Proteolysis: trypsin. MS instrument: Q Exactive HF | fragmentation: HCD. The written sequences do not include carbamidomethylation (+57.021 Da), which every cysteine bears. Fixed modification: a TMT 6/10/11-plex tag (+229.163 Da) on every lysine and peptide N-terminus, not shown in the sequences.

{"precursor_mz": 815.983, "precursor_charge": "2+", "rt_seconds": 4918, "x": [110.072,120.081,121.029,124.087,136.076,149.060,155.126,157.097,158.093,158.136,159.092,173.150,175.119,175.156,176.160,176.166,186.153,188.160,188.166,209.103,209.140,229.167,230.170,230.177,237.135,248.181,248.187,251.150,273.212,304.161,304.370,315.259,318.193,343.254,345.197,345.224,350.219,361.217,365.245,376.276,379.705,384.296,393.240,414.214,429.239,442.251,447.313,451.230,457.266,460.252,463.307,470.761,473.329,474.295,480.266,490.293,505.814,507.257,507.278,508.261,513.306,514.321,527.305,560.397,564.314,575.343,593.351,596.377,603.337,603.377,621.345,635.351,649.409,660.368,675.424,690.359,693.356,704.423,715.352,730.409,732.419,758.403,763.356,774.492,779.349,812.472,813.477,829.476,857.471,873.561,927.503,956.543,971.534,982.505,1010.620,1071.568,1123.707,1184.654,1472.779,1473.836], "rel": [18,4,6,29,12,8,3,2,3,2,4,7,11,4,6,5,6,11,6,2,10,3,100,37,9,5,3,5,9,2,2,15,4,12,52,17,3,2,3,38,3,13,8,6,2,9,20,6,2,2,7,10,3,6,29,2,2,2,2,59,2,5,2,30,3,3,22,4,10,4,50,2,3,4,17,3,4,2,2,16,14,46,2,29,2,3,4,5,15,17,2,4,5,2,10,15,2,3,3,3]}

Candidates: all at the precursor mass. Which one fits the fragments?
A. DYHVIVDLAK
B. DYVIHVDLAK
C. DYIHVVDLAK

Result: C, DYIHVVDLAK.

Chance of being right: 0.99
Annotation:
110.072  Imm-H
136.076  Imm-Y
209.140  internal HV-CO
230.170  tag ion
237.135  internal HV
251.150  internal IH
345.197  b1+
350.219  internal IHV
376.276  y1+
414.214  internal YIH
429.239  b5++
447.313  y2+
451.230  internal HVVD
480.266  a2+
505.814  y7++
508.261  b2+
560.397  y3+
593.351  a3+
603.337  b3-H2O+
621.345  b3+
675.424  y4+
730.409  a4+
758.403  b4+
774.492  y5+
829.476  a5+
857.471  b5+
873.561  y6+
956.543  b6+
1010.620  y7+
1071.568  b7+
1123.707  y8+
1184.654  b8+